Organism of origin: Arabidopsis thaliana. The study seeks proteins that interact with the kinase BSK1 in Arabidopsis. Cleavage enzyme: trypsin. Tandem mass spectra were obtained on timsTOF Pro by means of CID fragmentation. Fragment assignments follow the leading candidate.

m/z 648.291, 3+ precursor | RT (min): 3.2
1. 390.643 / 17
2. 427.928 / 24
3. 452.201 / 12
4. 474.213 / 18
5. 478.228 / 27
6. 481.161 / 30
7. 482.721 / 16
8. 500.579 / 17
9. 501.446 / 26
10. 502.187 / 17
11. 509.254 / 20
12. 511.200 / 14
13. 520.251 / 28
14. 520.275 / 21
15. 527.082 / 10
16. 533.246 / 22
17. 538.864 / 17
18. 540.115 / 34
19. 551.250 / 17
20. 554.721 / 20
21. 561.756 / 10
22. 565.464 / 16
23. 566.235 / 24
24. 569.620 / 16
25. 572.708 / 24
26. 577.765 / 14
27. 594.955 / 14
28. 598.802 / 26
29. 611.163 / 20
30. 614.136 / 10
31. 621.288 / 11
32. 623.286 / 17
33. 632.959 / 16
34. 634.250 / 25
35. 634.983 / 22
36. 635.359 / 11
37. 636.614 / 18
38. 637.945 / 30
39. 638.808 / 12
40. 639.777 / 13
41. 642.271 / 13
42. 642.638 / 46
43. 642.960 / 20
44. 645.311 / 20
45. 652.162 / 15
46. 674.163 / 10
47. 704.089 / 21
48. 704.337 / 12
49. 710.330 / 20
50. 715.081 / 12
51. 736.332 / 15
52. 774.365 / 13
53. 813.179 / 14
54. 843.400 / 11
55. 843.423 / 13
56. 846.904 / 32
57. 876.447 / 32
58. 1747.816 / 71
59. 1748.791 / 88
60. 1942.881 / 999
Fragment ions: 482.721: b10²⁺ | 509.254: b5 | 520.251: y6 | 551.250: b11²⁺ | 774.365: y16²⁺ | 1748.791: y19 | 1942.881: precursor
Peptide: H(+57.02)GSGLGHSSSHGQHGSGSGR - 25%; or (+57.02)-HGSGLGHSSSHGQHGSGSGR - 10%
The fragments leave the site open.
Measured neutral mass: 1941.851 Da